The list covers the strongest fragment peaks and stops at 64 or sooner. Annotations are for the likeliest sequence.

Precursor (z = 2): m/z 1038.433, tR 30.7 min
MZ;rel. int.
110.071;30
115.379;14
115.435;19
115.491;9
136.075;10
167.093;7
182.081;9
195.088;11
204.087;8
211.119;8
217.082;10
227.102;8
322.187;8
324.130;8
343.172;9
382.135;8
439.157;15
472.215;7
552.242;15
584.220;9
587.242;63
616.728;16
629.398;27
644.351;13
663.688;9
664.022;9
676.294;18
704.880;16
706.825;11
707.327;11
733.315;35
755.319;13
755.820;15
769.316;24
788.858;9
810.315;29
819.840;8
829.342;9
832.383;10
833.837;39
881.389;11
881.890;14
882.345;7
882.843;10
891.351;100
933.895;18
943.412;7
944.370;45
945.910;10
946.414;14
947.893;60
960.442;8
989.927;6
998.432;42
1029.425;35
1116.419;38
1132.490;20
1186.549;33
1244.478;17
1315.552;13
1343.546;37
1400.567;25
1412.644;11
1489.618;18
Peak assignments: 182.081 is y1+ | 676.294 is y5+ | 733.315 is y6+ | 832.383 is y7+ | 960.442 is y8+ | 1132.490 is y10+ | 1489.618 is y14+ | 343.172 is b3+ | 472.215 is b4+ | 587.242 is b5+ | 829.342 is b8+ | 944.370 is b9+ | 1116.419 is b11+ | 1244.478 is b12+ | 1343.546 is b13+ | 1400.567 is b14+ | 769.316 is b15++ | 833.837 is b16++ | 891.351 is b17++ | 947.893 is b18++ | 943.412 is y8-NH3+ | 211.119 is b2-NH3+ | 882.345 is b17-H2O++ | 882.843 is b17-NH3++ | 1315.552 is a13+ | 1029.425 is precursor-H2O++ | 167.093 is int GH-CO | 195.088 is int GH | 324.130 is int GHE | 382.135 is int HED | 439.157 is int GHED | 110.071 is immonium H | 136.075 is immonium Y
Assignment: ARDEDGGQDGDQVGHEDLY
Est. probability: 99%
Mods: none | Share of listed intensity explained: 63% | Protein: Proenkephalin-B (Pdyn, O35417) | Protein's organism: Mus musculus | Precursor neutral mass: 2074.851 Da

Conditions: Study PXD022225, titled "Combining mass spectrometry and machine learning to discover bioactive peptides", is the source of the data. Species: Mus musculus. Peptidome map of seven metabolically active mouse tissues (liver, muscle, ileum, brain, pancreas, epididymal and subcutaneous fat) from four diabetes-research mouse groups: leptin receptor-deficient db/db versus db/+ on C57BL/KS, and C57BL/6J on low-fat versus high-fat diet, with 12 animals per group. The data were used to train a machine learning model that ranks candidate bioactive peptides, some of which were then tested for function. Experimental condition: material: brain; strain: C57BL/KS; genotype: Lepr db/+; health: lean control; time: age 15 weeks. The experiment did not involve protease digestion of the sample. Note that fragmentation was by HCD.